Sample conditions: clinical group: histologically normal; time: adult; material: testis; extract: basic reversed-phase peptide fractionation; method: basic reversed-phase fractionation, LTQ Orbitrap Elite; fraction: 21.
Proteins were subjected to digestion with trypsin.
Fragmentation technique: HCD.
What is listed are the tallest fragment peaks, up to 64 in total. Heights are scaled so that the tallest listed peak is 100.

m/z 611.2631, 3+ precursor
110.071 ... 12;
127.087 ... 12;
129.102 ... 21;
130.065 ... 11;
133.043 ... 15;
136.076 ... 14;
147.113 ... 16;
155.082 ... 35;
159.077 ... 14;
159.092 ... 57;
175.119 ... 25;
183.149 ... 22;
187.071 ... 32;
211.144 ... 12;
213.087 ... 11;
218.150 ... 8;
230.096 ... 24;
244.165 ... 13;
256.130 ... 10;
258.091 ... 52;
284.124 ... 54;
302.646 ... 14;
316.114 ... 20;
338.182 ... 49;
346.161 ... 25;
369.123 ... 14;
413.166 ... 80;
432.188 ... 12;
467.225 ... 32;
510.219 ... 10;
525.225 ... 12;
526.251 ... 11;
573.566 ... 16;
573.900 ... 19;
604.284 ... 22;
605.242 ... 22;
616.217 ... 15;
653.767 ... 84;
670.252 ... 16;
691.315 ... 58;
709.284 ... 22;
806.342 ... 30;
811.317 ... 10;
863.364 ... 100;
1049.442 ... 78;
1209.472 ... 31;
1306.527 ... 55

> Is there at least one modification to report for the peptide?
Yes, namely carbamidomethylation on C7.

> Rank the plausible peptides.
LPGEEPC(+57.02)WGDSHEYR (0.99)

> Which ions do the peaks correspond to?
m/z 175.12: y1
m/z 338.18: y2
m/z 467.23: y3
m/z 604.28: y4
m/z 302.65: y4^2
m/z 691.32: y5
m/z 346.16: y5^2
m/z 806.34: y6
m/z 863.36: y7
m/z 432.19: y7^2
m/z 1049.44: y8
m/z 525.23: y8^2
m/z 1209.47: y9
m/z 605.24: y9^2
m/z 1306.53: y10
m/z 653.77: y10^2
m/z 811.32: y13^2
m/z 573.57: y14^3
m/z 211.14: b2
m/z 526.25: b5
m/z 709.28: y11-H2O^2
m/z 183.15: a2
m/z 127.09: int(PG-CO)
m/z 155.08: int(PG)
m/z 159.08: int(GE-CO)
m/z 187.07: int(GE)
m/z 230.10: int(PC(+57.02)-CO)
m/z 258.09: int(PC(+57.02))
m/z 284.12: int(PGE)
m/z 316.11: int(GEE)
m/z 413.17: int(PGEE)
m/z 510.22: int(PGEEP)
m/z 616.22: int(PC(+57.02)WGD)
m/z 670.25: int(PGEEPC(+57.02))
m/z 110.07: imm. H
m/z 133.04: imm. C(cam)
m/z 136.08: imm. Y
m/z 159.09: imm. W
m/z 573.90: y14^3 13C